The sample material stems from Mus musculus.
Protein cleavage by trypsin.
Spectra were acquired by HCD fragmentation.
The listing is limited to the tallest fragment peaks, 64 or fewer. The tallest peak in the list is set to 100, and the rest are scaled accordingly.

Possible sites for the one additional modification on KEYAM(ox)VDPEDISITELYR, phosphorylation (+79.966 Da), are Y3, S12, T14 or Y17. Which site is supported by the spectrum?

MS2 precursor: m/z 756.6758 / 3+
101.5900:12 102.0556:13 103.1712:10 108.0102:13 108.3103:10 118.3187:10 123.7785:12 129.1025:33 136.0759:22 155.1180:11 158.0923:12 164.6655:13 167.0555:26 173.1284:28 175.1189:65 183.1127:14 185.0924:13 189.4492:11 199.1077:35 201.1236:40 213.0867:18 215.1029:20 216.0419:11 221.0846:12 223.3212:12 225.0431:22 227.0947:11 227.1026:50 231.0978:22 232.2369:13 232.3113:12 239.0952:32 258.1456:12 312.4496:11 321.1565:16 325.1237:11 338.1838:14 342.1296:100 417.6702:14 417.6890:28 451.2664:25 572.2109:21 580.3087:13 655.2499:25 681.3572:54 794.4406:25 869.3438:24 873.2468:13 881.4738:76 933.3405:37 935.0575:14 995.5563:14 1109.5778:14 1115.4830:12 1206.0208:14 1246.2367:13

The modified residue is Y3: KEY(ph)AM(ox)VDPEDISITELYR. Ion evidence (b4 at 572.2109, y7 at 881.4738 and b7 at 933.3405) fits Y3, not S12. Agreement with y5 at 681.3572, y7 at 881.4738 and b7 at 933.3405 is found for Y3 but not for T14. Y3 accounts for y5 at 681.3572, y7 at 881.4738 and b7 at 933.3405, which Y17 cannot do.

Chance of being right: 0.99
Ions assigned: y1 at 175.1189; y2 at 338.1838; y3 at 451.2664; y4 at 580.3087; y5 at 681.3572; y6 at 794.4406; y7 at 881.4738; y9 at 1109.5778; b2 at 258.1456; b4 at 572.2109; b7 at 933.3405; y1-NH3 at 158.0923; y2-NH3 at 321.1565; b5-CH4SO at 655.2499; b7-CH4SO at 869.3438; internal DPE at 342.1296; immonium E at 102.0556; immonium Y at 136.0759; immonium Y(ph) at 216.0419